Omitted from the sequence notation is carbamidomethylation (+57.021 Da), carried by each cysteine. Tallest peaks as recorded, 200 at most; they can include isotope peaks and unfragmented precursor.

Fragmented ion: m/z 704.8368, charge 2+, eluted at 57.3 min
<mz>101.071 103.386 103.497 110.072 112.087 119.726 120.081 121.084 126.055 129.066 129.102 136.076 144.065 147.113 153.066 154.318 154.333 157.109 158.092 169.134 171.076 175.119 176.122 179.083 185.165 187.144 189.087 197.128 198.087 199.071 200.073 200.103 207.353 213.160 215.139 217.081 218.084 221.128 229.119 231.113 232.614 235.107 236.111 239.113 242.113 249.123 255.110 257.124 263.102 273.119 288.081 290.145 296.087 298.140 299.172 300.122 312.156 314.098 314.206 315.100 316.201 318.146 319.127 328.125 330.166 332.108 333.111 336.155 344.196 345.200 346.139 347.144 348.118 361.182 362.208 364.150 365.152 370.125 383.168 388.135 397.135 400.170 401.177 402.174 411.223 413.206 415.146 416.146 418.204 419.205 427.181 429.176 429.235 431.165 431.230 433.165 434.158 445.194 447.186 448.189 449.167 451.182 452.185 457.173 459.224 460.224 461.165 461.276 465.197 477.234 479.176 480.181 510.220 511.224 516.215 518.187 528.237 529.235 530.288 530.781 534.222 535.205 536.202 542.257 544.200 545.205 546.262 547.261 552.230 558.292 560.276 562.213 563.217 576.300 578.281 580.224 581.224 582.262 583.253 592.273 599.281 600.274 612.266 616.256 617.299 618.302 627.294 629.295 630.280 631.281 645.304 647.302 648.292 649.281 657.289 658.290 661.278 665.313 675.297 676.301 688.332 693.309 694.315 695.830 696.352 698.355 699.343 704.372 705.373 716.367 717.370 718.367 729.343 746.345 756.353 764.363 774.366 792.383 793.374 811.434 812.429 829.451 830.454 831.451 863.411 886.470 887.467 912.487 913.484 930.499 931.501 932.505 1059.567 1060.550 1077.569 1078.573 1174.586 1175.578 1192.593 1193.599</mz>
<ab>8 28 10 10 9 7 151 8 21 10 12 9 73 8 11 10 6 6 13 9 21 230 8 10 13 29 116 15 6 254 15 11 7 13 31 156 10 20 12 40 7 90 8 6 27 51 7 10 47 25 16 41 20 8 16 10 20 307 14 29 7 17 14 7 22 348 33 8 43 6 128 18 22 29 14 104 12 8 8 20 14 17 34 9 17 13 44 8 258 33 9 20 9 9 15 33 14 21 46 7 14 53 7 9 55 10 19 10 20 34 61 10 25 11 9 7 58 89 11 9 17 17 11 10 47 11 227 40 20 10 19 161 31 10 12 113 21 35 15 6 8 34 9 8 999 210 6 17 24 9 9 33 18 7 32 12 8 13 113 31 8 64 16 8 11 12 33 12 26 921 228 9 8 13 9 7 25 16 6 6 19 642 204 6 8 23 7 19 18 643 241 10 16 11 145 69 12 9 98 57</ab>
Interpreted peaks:
immonium Q 101.07
immonium R-NH3 112.09
immonium F 120.08
immonium F isotope 121.08
internal GA 129.07
y1-H2O 157.11
y1-NH3 158.09
y1 175.12
y1 isotope 176.12
internal LV-CO 185.17
internal TL-CO 187.14
a2 189.09
internal TL-H2O 197.13
b2-H2O 199.07
b2-H2O isotope 200.07
internal AQ 200.10
internal LV 213.16
internal TL 215.14
b2 217.08
b2 isotope 218.08
internal FT-CO 221.13
internal FT-H2O 231.11
internal DF-CO 235.11
internal DF-CO isotope 236.11
internal FT 249.12
internal AQG 257.12
internal DF 263.10
y2-NH3 273.12
y2 290.15
internal VAQ 299.17
b3-H2O 314.10
internal TLV 314.21
b3-H2O isotope 315.10
b3 332.11
b3 isotope 333.11
internal FTL-H2O 344.20
internal FTL-H2O isotope 345.20
internal TDF-H2O 346.14
internal TDF-H2O isotope 347.14
y3 361.18
internal FTL 362.21
internal TDF 364.15
internal TDF isotope 365.15
y4-NH3 401.18
y4 418.20
y4 isotope 419.21
a4 451.18
a4 isotope 452.19
b4-H2O 461.17
internal FTLV 461.28
internal TDFT 465.20
internal DFTL 477.23
b4 479.18
b4 isotope 480.18
y5-NH3 529.24
y5 546.26
y5 isotope 547.26
a5 552.23
b5-H2O 562.21
b5-H2O isotope 563.22
b5 580.22
b5 isotope 581.22
y6-NH3 600.27
y6 617.30
y6 isotope 618.30
a6 665.31
b6-H2O 675.30
b6-H2O isotope 676.30
b6 693.31
b6 isotope 694.32
p-H2O 2+ 695.83
y7-H2O 698.36
y7-NH3 699.34
y7 716.37
y7 isotope 717.37
b7-H2O 774.37
b7 792.38
y8-H2O 811.43
y8-NH3 812.43
y8 829.45
y8 isotope 830.45
y8 2nd isotope 831.45
b8 863.41
y9-H2O 912.49
y9-H2O isotope 913.48
y9 930.50
y9 isotope 931.50
y9 2nd isotope 932.51
y10-NH3 1060.55
y10 1077.57
y10 isotope 1078.57
y11-H2O 1174.59
y11 1192.59
y11 isotope 1193.60
Call: DTDFTLVAQGADR
Est. probability: 0.99
Lower-ranked matches: -
Theoretical neutral mass: 1407.6630 Da
Backbone bonds with an ion: 11 of 12
Source protein: Aldose 1-epimerase family protein (PBR_1776, D8DW65)
Location: 76-88
Taxon: Segatella baroniae

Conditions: Organism of origin: Segatella baroniae B14. Conditions of this sample: strain: B14; material: cells; medium: M2-B. Cleavage enzyme: trypsin. Instrument: Q Exactive HF; fragmentation: HCD.